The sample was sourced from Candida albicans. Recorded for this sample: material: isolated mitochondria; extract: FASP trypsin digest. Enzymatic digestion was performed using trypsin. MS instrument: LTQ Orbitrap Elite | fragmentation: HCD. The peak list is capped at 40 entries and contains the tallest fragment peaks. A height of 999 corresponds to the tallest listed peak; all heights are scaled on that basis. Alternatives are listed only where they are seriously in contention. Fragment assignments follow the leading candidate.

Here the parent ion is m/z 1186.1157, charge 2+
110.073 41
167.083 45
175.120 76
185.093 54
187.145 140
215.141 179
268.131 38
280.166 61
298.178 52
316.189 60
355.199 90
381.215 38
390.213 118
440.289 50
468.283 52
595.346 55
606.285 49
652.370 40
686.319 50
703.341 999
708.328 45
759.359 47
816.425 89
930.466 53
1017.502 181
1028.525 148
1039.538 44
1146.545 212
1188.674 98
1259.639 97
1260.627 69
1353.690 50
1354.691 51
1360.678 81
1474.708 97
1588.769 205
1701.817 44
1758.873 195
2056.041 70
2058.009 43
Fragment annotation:
y1 +R: 175.12
y3 +TN: 390.21
y5 +SE: 606.29
y6 +P: 703.34
y7 +I: 816.43
y8 +N: 930.47
y9 +S: 1017.50
y10 +E: 1146.55
y11 +I: 1259.64
y12 +T: 1360.68
y14 +NN: 1588.77
y16 +GI: 1758.87
y19 +PSL: 2056.04
y19++: 1028.53
b2 +TL: 215.14
b3 +T: 316.19
y6-NH3: 686.32
b3-H2O: 298.18
b6-H2O: 595.35
b7-H2O: 652.37
a2: 187.15
internal PS-H2O: 167.08
internal PS: 185.09
internal PSLG: 355.20
internal PSLGI: 468.28
Rank 1: TLTPSLGINNTIESNIPSETNR
Probability: 0.99
Molecular formula: C99H167N29O38
Precursor error: +6.0 ppm
Share of listed intensity explained: 81%
Backbone bonds with an ion: 14 of 21
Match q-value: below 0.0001
Protein: ATP synthase complex assembly protein (CAALFM_C102290CA, A0A1D8PCP8)
Species: Candida albicans
Neutral mass: 2370.217 Da